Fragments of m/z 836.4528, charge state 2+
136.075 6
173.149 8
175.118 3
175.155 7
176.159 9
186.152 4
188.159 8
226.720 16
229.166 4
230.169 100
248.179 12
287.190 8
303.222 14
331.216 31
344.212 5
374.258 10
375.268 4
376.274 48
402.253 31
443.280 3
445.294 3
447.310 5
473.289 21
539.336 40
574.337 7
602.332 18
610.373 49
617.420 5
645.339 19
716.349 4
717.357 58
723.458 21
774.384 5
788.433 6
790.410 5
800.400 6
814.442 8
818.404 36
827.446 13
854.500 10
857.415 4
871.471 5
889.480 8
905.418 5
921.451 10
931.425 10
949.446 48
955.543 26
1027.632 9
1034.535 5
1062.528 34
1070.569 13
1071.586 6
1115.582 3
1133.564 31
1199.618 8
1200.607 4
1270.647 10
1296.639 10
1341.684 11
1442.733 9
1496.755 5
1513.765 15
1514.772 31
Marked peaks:
mz,ion
136.075,imm Y
230.169,cleaved tag
303.222,a(1)
331.216,b(1)
374.258,a(2)
375.268,a(2) 13C
376.274,y(1)
402.253,b(2)
445.294,a(3)
473.289,b(3)
539.336,y(2)
574.337,a(4)
602.332,b(4)
610.373,y(3)
717.357,b(5)
723.458,y(4)
790.410,a(6)
800.400,b(6)-H2O
818.404,b(6)
827.446,p-H2O^2
854.500,y(5)
921.451,a(7)
949.446,b(7)
955.543,y(6)
1034.535,a(8)
1062.528,b(8)
1070.569,y(7)
1071.586,y(7) 13C
1133.564,b(9)
1199.618,y(8)
1200.607,y(8) 13C
1270.647,y(9)
1296.639,b(10)
1341.684,y(10)
Peptide call: (tmt)-TAAEDTMLAYK(tmt) [tentative, 50%] / (tmt)-TAAEDTMIAYK(tmt) [tentative, 50%]
Neutral mass: 1670.891 Da

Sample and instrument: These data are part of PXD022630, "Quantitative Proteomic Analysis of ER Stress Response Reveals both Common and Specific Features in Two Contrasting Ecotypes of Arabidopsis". The sample was prepared from Arabidopsis thaliana. Conditions of this sample: material: whole seedlings. The peptides result from digestion with trypsin. MS/MS on Q Exactive, fragmentation by HCD.